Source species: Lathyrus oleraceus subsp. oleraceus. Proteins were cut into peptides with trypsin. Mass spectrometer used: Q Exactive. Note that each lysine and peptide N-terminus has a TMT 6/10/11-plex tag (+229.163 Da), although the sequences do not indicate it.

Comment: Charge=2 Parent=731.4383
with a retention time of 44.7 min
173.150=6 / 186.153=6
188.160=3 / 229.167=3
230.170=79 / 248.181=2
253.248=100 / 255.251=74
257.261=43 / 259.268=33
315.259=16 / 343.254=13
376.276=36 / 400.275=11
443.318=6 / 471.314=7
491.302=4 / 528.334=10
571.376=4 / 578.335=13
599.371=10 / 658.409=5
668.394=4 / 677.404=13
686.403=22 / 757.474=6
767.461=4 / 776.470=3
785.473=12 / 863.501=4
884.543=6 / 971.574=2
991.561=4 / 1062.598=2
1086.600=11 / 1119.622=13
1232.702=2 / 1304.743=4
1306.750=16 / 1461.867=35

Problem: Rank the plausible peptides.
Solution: IGAGASVVSDK
Match confidence: secure, 99%

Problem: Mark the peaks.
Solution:
376.28,y1 +K
491.30,y2 +D
578.34,y3 +S
677.40,y4 +V
776.47,y5 +V
863.50,y6 +S
991.56,y8 +GA
1062.60,y9 +A
1119.62,y10 +G
343.25,b1 +I
400.28,b2 +G
471.31,b3 +A
528.33,b4 +G
599.37,b5 +A
686.40,b6 +S
785.47,b7 +V
884.54,b8 +V
971.57,b9 +S
1086.60,b10 +D
668.39,b6-H2O
767.46,b7-H2O
315.26,a1
443.32,a3
571.38,a5
658.41,a6
757.47,a7
1461.87,precursor
230.17,whole tag